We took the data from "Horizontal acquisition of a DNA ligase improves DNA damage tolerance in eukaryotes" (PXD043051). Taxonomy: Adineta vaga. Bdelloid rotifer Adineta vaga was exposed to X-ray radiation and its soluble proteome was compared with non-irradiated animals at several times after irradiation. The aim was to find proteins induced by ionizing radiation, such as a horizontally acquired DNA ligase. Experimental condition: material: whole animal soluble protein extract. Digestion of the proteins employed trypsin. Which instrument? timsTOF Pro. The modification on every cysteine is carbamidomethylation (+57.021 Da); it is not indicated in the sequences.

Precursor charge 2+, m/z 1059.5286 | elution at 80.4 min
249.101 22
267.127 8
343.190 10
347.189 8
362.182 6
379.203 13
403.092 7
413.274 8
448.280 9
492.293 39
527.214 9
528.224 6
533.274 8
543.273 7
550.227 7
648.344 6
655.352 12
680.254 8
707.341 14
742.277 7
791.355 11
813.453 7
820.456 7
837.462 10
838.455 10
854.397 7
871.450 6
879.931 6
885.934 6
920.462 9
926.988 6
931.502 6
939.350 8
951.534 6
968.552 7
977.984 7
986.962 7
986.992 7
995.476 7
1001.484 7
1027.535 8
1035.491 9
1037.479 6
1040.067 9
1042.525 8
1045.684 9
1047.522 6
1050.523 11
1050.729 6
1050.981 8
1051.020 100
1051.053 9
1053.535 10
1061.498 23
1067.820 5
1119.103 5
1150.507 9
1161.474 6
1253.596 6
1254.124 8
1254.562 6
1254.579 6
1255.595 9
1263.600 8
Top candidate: QHLIYSLLDMIEEDRDK
Certainty: very high, 99%
Theoretical neutral mass: 2117.0463 Da | Precursor mass error: -1.7 ppm | Explained intensity: 48% | Order not fixed by the main ion series: Q1-H2, S6-L7, M10-I11, D14-K17
Explained peaks: y4 = 533.274, y6 = 791.355, y8 = 1035.491, y9 = 1150.507, y10 = 1263.600, y15^2 = 926.988, b3 = 379.203, b4 = 492.293, b5 = 655.352, b8 = 968.552, y16-NH3^2 = 986.992, b2-NH3 = 249.101, b3-NH3 = 362.182, b7-H2O = 837.462, b7-NH3 = 838.455, b8-NH3 = 951.534, b15-NH3^2 = 920.462, b16-NH3^2 = 977.984, parent-H2O^2 = 1050.523, parent-NH3^2 = 1051.020